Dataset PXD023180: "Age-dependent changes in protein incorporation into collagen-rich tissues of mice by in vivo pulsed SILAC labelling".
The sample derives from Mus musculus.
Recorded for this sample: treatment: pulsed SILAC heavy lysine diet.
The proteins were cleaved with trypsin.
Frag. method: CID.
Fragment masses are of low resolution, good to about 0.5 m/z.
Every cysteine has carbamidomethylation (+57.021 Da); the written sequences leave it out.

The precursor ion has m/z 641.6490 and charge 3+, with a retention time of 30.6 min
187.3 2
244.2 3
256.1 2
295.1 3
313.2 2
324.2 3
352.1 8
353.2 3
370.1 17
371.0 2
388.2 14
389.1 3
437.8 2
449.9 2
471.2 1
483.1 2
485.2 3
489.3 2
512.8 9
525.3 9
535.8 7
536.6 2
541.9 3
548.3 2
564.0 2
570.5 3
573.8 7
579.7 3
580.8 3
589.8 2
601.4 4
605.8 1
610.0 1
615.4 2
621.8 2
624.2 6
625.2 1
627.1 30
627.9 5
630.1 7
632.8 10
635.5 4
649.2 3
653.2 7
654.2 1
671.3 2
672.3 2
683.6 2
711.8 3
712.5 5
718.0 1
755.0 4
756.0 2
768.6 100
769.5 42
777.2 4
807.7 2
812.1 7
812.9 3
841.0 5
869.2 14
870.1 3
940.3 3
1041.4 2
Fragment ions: {"y10²⁺": 485.2, "y13²⁺": 627.1, "y15²⁺": 711.8, "y16²⁺": 768.6, "y19²⁺": 869.2, "b5": 388.2, "b5 iso1": 389.1}
Peptide: GEGGSP[+15.9949]GLP[+15.9949]GIAGPRGGP[+15.9949]GER (0.70); or GEGGSP[+15.9949]GLP[+15.9949]GIAGP[+15.9949]RGGPGER (0.05); or other (0.25)